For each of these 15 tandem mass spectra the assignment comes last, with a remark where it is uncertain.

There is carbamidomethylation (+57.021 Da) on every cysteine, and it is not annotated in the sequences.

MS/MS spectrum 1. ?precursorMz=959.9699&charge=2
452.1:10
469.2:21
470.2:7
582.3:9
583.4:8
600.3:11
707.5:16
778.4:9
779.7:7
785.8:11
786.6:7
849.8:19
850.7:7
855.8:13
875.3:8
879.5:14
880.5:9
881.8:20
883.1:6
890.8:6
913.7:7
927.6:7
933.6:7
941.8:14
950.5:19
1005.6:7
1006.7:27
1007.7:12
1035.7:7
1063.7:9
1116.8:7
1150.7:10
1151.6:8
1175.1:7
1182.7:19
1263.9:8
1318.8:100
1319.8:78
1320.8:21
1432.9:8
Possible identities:
1) EGANDLPASLATASSDGTIK picked at isotope +1 - 0.90
Annotated peaks: {"y7": 707.5, "y8": 778.4, "y9": 879.5, "y11": 1063.7, "y12": 1150.7, "y14": 1318.8, "b6": 600.3, "y10-NH3": 933.6, "b5-H2O": 469.2, "b6-H2O": 582.3, "y9 isotope": 880.5, "y12 isotope": 1151.6, "y14 isotope": 1319.8}

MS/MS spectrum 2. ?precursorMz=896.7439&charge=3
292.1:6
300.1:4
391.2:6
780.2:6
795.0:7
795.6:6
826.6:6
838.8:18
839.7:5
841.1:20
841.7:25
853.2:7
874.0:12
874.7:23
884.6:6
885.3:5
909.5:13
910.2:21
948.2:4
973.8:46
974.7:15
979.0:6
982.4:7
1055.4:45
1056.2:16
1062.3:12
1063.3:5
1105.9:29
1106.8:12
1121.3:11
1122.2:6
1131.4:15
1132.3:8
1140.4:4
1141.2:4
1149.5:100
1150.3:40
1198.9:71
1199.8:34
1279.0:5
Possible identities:
1) MCVSTYQAASGAGAAAMEELRQQTR picked at isotope +1 - 0.65
2) MCVSTYQ(deam)AASGAGAAAMEELRQQTR - 0.20
Deamidation and a 13C precursor both add about 1 Da.
Annotated peaks for the leading candidate: {"y15(2+)": 795.0, "y16(2+)": 838.8, "y17(2+)": 874.0, "y18(2+)": 909.5, "y19(2+)": 973.8, "y20(2+)": 1055.4, "y21(2+)": 1105.9, "y22(2+)": 1149.5, "y23(2+)": 1198.9, "b2": 292.1, "b3": 391.2, "b7-NH3": 853.2}

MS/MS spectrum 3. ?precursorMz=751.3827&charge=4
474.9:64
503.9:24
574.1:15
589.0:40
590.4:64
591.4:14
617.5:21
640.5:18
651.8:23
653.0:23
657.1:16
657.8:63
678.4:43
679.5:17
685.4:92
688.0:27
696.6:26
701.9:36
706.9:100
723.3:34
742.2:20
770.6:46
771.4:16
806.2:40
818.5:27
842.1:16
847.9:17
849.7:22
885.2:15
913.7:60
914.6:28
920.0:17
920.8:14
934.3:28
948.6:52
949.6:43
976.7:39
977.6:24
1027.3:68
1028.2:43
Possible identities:
1) HPPAPPPAVAAVAGASAPANFSPHVICNGAR picked at isotope +1 - 0.70
2) HPPAPPPAVAAVAGASAPANFSPHVICN(deam)GAR - 0.10
Deamidation and a 13C precursor both add about 1 Da.
Annotated peaks for the leading candidate: {"y15(2+)": 806.2, "y16(2+)": 849.7, "y17(2+)": 885.2, "y17(3+)": 590.4, "y18(2+)": 913.7, "b11(2+)": 503.9, "b13(2+)": 589.0, "b14(2+)": 617.5, "b15(2+)": 653.0, "b16(2+)": 696.6}

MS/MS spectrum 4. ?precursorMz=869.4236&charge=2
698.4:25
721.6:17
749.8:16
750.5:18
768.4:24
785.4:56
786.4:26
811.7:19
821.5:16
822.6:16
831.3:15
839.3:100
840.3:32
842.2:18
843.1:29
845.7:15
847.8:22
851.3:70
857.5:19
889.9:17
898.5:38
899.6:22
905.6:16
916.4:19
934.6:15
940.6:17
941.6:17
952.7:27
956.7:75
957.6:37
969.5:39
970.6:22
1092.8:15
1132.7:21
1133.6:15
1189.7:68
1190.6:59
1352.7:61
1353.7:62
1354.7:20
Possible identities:
1) TGLIYGYALSYDWSK picked at isotope +1 - 0.99
Annotated peaks: {"y5": 698.4, "y6": 785.4, "y7": 898.5, "y8": 969.5, "y9": 1132.7, "y10": 1189.7, "y11": 1352.7, "b9": 952.7, "b7-H2O": 750.5, "b8-H2O": 821.5, "b9-H2O": 934.6, "y6-NH3 or b7": 768.4, "y6 isotope": 786.4, "y7 isotope": 899.6, "y8 isotope": 970.6, "y9 isotope": 1133.6, "y10 isotope": 1190.6, "y11 isotope": 1353.7}

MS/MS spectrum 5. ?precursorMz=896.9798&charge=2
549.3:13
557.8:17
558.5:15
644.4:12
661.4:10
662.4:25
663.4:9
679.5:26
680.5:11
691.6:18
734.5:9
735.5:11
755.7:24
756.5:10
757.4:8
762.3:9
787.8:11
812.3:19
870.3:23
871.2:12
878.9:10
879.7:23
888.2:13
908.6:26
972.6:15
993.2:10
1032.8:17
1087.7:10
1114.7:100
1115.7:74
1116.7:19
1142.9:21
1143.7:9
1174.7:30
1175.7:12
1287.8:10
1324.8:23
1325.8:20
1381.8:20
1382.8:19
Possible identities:
1) GLLQGPLPPADAGAAAFAR - 0.90
Annotated peaks: {"y8": 734.5, "y12": 1114.7, "y12(2+)": 557.8, "y14": 1324.8, "y15": 1381.8, "y15(2+)": 691.6, "y16(2+)": 755.7, "y17(2+)": 812.3, "b7": 679.5, "b6-NH3": 549.3, "b7-H2O": 661.4, "b7-NH3": 662.4, "parent-H2O(2+)": 888.2, "b7 isotope": 680.5, "y12 isotope": 1115.7, "y14 isotope": 1325.8}

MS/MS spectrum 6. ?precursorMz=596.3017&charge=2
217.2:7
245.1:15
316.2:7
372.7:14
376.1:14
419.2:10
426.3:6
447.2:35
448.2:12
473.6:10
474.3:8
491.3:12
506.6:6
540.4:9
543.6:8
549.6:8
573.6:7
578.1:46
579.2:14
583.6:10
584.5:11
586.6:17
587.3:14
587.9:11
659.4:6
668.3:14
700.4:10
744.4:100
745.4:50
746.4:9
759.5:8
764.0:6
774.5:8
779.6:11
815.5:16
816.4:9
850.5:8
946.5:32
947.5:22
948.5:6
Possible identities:
1) LMMAPGVSASAR picked at isotope +1 - 0.80
Annotated peaks: {"y5": 491.3, "y8": 744.4, "y8(2+)": 372.7, "y9": 815.5, "y10": 946.5, "b2": 245.1, "b3": 376.1, "b4": 447.2, "b7": 700.4, "y3-NH3": 316.2, "y5-NH3": 474.3, "a2": 217.2, "a4": 419.2, "a8": 759.5, "b4 isotope": 448.2, "y8 isotope": 745.4, "y9 isotope": 816.4, "y10 isotope": 947.5}

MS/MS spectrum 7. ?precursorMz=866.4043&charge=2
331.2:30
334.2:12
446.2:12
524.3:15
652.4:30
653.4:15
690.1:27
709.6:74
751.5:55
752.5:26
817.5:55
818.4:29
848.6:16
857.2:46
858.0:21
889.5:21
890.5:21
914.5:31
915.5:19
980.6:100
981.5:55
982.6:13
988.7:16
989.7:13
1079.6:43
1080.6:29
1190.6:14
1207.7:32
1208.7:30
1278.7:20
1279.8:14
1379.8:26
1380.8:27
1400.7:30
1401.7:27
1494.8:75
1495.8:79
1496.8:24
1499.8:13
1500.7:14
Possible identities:
1) HVDTAQVYGNEADVGR picked at isotope +1 - 0.99
Annotated peaks: {"y3": 331.2, "y4": 446.2, "y8": 817.5, "y9": 980.6, "y10": 1079.6, "y11": 1207.7, "y12": 1278.7, "y13": 1379.8, "y14": 1494.8, "b5": 524.3, "b6": 652.4, "b7": 751.5, "b8": 914.5, "b13": 1400.7, "b14": 1499.8, "y11-NH3": 1190.6, "b3-H2O": 334.2, "parent-H2O(2+)": 857.2, "b6 isotope": 653.4, "b7 isotope": 752.5, "y8 isotope": 818.4, "b8 isotope": 915.5, "y9 isotope": 981.5, "y10 isotope": 1080.6, "y11 isotope": 1208.7, "y12 isotope": 1279.8, "y13 isotope": 1380.8, "b13 isotope": 1401.7, "y14 isotope": 1495.8, "b14 isotope": 1500.7}

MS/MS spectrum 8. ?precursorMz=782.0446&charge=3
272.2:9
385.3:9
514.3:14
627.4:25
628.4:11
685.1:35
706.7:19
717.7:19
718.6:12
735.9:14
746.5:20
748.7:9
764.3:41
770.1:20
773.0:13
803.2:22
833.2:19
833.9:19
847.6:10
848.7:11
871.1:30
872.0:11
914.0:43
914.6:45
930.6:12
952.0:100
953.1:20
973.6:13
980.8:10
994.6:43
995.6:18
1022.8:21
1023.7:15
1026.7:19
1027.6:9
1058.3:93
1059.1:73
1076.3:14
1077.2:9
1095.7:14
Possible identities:
1) VQAGQYSFDGKEWEVVTEAAK picked at isotope +2 - 0.65
Annotated peaks: {"y15(2+)": 848.7, "y18(2+)": 1022.8, "y19(2+)": 1058.3, "y3-NH3": 272.2, "y20(3+) or b13(2+)": 748.7}

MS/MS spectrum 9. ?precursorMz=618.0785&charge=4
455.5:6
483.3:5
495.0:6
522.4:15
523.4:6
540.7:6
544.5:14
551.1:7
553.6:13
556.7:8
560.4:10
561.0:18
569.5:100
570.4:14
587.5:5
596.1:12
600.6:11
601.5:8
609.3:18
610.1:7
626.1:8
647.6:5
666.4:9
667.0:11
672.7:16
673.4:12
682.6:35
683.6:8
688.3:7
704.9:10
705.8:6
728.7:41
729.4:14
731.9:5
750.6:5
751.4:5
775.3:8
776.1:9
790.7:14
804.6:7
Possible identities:
1) VWAPHAASVSVLLGDSGAEVPLHR picked at isotope +1 - 0.99
Annotated peaks: {"y4": 522.4, "y6": 750.6, "y11(2+)": 569.5, "y12(2+)": 626.1, "y13(2+)": 682.6, "y21(3+)": 704.9, "y22(3+)": 728.7, "y23(3+)": 790.7, "b11(2+)": 553.6, "b13(2+)": 666.4, "y4 isotope": 523.4}

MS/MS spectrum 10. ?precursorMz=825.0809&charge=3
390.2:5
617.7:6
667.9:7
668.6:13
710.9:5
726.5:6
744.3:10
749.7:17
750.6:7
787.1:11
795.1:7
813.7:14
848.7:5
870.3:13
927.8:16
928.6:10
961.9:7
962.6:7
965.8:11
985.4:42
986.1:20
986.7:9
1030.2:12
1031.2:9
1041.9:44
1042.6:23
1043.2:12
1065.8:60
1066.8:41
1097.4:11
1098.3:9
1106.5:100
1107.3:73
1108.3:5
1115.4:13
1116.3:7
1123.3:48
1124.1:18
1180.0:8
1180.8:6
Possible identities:
1) LFELDDLQ(deam)YGTRFDDIEILR picked at isotope +1 - 0.60
2) LFELDDLQYGTRFDDIEILR picked at isotope +2 - 0.25
Deamidation and a 13C precursor both add about 1 Da.
Annotated peaks for the leading candidate: {"y11(2+)": 667.9, "y12(2+)": 749.7, "y13(2+)": 813.7, "y14(2+)": 870.3, "y15(2+)": 927.8, "y16(2+)": 985.4, "y17(2+)": 1041.9, "y18(2+)": 1106.5, "y19(2+)": 1180.0, "y19(3+)": 787.1, "b3": 390.2}

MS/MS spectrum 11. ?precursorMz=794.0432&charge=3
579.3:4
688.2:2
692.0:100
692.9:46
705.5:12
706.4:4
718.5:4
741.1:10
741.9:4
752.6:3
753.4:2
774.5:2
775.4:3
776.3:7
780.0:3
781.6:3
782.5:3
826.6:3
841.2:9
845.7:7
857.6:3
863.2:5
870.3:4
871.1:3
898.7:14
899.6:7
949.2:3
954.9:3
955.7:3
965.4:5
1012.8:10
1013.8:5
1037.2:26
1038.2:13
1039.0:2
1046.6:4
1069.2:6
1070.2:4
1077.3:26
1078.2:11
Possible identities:
1) LLEDLDSLAGNVAFQ(deam)HCYTGR - 0.40
2) LLEDLDSLAGN(deam)VAFQHCYTGR - 0.25
3) LLEDLDSLAGNVAFQHCYTGR picked at isotope +1 - 0.20
Annotated peaks for the leading candidate: {"y15(2+)": 841.2, "y16(2+)": 898.7, "y18(2+)": 1012.8, "y19(2+)": 1077.3, "y6-H2O": 775.4, "y6-NH3": 776.3}

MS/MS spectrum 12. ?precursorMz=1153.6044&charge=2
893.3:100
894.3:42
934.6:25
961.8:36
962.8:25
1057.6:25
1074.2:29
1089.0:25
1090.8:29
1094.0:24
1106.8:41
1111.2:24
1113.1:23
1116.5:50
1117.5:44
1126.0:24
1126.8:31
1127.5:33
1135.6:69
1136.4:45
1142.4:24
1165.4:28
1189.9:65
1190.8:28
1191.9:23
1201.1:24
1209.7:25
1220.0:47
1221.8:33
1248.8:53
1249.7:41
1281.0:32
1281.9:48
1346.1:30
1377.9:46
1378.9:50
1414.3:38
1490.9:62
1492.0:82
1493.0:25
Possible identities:
1) EMNIDLVIEGTGVFIDKVGAGK picked at isotope +1 - 0.90
Annotated peaks: {"y9": 934.6, "y11": 1090.8, "y13": 1248.8, "y14": 1377.9, "y15": 1490.9, "y21(2+)": 1089.0, "b9": 1057.6, "y13 isotope": 1249.7}

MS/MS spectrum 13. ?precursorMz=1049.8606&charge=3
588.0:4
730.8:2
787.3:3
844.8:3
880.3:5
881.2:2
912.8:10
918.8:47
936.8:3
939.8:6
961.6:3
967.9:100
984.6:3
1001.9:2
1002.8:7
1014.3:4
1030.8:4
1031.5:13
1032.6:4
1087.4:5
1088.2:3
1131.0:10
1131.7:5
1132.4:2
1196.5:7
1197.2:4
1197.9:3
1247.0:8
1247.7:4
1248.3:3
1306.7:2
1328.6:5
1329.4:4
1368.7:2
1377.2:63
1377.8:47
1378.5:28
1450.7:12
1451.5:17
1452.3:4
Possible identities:
1) VFFPYTMSAVMLADLGLDPYRVDAAVAGR picked at isotope +2 - 0.99
Annotated peaks: {"y11(2+)": 588.0, "y16(2+)": 844.8, "y18(2+)": 936.8, "y21(2+)": 1087.4, "y22(2+)": 1131.0, "y24(2+)": 1247.0, "y26(2+)": 1377.2, "y27(2+)": 1450.7}

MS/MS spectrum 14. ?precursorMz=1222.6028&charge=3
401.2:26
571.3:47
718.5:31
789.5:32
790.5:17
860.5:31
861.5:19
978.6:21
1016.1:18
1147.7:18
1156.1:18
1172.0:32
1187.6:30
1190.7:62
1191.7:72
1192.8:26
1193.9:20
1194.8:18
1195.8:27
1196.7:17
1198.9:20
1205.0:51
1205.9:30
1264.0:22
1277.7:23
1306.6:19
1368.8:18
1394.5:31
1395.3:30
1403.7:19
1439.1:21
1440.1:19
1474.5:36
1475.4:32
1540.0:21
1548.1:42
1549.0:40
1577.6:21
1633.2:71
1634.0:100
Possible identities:
1) VLVYGDCAVNVSPSAADLAAIATTSADTAAAFGIEPR picked at isotope +1 - 0.30
2) VLVYGDCAVN(deam)VSPSAADLAAIATTSADTAAAFGIEPR - 0.10
Deamidation and a 13C precursor both add about 1 Da.
Annotated peaks for the leading candidate: {"y3": 401.2, "y5": 571.3, "y6": 718.5, "y7": 789.5, "y8": 860.5, "y11": 1147.7, "y29(2+)": 1394.5, "b11": 1190.7, "b12": 1277.7, "b30(2+)": 1439.1, "b31(2+)": 1474.5, "b32(2+)": 1548.1, "b34(2+)": 1633.2, "b20-H2O(2+)": 978.6, "y7 isotope": 790.5, "y8 isotope": 861.5}

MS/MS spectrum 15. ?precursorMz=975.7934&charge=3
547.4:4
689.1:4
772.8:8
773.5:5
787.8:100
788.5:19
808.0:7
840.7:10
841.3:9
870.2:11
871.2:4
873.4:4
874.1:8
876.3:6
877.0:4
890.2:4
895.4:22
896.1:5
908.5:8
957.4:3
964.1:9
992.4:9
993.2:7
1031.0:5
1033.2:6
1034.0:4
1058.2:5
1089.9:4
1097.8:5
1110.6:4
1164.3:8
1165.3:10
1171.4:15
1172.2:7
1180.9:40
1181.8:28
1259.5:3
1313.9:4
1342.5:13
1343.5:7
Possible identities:
1) QLGPGMFQQFQTQECGTCPAIKLER picked at isotope +1 - 0.75
Annotated peaks: {"y15(2+)": 896.1, "y18(2+)": 1097.8, "y19(2+)": 1171.4, "y22(2+)": 1313.9, "y22(3+)": 876.3, "y23(2+)": 1342.5, "y23(3+)": 895.4, "y22-H2O(3+)": 870.2, "b8-H2O": 841.3, "y13-H2O(2+) or y13-NH3(2+)": 772.8}

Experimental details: Sample origin: Chlamydomonas reinhardtii. Experimental condition: run type: fraction series; strain: UTEX 2337 (cell wall-less); material: whole cells; extract: nuclear extract (CelLytic PN kit); method: size exclusion fractionation (BioSep-SEC-s4000), Orbitrap Fusion; fraction: 34. Proteins were digested with trypsin. The fragment scans are low resolution (about ±0.5 m/z).